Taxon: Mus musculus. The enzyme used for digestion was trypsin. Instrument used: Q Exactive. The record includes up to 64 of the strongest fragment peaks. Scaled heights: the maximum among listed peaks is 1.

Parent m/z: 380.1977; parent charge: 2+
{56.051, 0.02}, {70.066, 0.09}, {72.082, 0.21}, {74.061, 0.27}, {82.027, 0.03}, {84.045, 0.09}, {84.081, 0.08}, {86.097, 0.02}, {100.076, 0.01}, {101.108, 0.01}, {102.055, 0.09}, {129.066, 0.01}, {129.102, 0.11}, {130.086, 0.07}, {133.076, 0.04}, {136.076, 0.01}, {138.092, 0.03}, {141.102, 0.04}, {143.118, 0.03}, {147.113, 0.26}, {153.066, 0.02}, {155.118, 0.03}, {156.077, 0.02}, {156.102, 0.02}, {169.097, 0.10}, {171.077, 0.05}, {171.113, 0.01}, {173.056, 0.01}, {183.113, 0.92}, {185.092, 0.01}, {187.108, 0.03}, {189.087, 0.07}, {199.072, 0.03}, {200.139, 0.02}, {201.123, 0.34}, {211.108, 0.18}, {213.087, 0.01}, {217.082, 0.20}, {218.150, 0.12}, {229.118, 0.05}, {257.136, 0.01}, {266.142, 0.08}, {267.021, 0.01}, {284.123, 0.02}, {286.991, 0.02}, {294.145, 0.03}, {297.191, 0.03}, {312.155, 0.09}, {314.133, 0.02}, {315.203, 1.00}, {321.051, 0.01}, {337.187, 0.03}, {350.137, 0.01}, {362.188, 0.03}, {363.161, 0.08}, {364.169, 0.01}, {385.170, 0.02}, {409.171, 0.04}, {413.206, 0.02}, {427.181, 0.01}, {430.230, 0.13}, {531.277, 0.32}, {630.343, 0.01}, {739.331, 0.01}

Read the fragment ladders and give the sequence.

A precursor at m/z 380.1977 with charge 2+ means a neutral mass of 758.381 Da.

y series, read from the C-terminus, starting from water plus a proton (19.018):
y1 147.113: +128.095 = K
y2 218.150: +71.037 = A
y3 315.203: +97.053 = P
y4 430.230: +115.027 = D
y5 531.277: +101.047 = T
y6 630.343: +99.066 = V
From the end of the y ladder to the whole peptide (MH+): 129.05 = E

Matched to EVTDPAK, 758.381 Da calc.

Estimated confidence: confident, 99%
Annotated peaks:
- immonium P, 70.066
- immonium V, 72.082
- immonium T, 74.061
- immonium E-H2O, 84.045
- immonium K-NH3, 84.081
- immonium K, 101.108
- a1, 102.055
- y1-H2O, 129.102
- y1-NH3, 130.086
- int(PA-CO), 141.102
- y1, 147.113
- int(PA), 169.097
- int(DP-CO), 185.092
- int(TD-CO), 189.087
- int(TD-H2O), 199.072
- y2-H2O, 200.139
- a2, 201.123
- b2-H2O, 211.108
- int(DP), 213.087
- int(TD), 217.082
- y2, 218.150
- b2, 229.118
- y5-H2O++, 257.136
- y5++, 266.142
- int(DPA), 284.123
- y3-H2O, 297.191
- b3-H2O, 312.155
- int(TDP), 314.133
- y3, 315.203
- int(TDPA), 385.170
- y4-NH3, 413.206
- b4-H2O, 427.181
- y4, 430.230
- y5, 531.277
- y6, 630.343